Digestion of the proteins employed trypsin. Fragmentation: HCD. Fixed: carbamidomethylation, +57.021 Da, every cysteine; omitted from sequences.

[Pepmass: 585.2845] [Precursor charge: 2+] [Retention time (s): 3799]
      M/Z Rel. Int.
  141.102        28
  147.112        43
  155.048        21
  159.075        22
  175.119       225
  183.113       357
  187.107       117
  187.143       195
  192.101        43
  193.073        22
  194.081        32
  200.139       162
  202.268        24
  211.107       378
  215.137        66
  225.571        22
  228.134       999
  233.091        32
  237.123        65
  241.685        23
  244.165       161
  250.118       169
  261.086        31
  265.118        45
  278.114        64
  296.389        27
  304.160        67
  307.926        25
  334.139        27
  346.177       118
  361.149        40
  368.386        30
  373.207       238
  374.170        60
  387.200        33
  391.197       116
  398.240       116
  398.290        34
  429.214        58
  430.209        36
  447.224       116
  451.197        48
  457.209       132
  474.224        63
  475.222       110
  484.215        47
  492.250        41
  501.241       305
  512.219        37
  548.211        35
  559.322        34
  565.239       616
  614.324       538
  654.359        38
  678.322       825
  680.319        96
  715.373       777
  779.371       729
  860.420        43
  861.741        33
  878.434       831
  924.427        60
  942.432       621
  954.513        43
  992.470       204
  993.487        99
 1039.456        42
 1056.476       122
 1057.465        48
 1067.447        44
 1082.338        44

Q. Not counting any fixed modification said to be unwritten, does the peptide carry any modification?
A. Affirmative: oxidation on M7.

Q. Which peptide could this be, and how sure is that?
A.
1) LNYTINM(ox)ER [near certain, 99%]

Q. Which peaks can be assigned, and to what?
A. b2 = 228.134 | y7-CH4SO = 878.434 | y5 = 678.322 | y6-CH4SO = 715.373 | y6 = 779.371 | y7 = 942.432 | y4 = 565.239 | y5-CH4SO = 614.324 | b2-NH3 = 211.107 | y4-CH4SO = 501.241 | y1 = 175.119 | int TI-CO = 187.143 | int NY-CO = 250.118 | a2 = 200.139 | y8 = 1056.476 | b3 = 391.197 | b4-NH3 = 475.222 | y2 = 304.160 | int TI = 215.137 | int YT-CO = 237.123 | int NY = 278.114 | b3-NH3 = 374.170 | y7-H2O = 924.427 | y3 = 451.197 | int YT = 265.118 | y8-NH3 = 1039.456 | b4 = 492.250 | y4-NH3 = 548.211 | y3-CH4SO = 387.200

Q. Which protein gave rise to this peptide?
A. Uncharacterized protein (Bd0674, Q6MQ13, Bdellovibrio bacteriovorus), residues 165 to 173.

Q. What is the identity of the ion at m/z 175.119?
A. Peak m/z 175.119 -> y1: the last residue (R), charge 1+.

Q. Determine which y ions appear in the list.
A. y1, y2, y3, y4, y5, y6, y7 and y8.

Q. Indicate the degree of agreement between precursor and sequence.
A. Against the calculated m/z of 585.2846, the error is -0.2 ppm.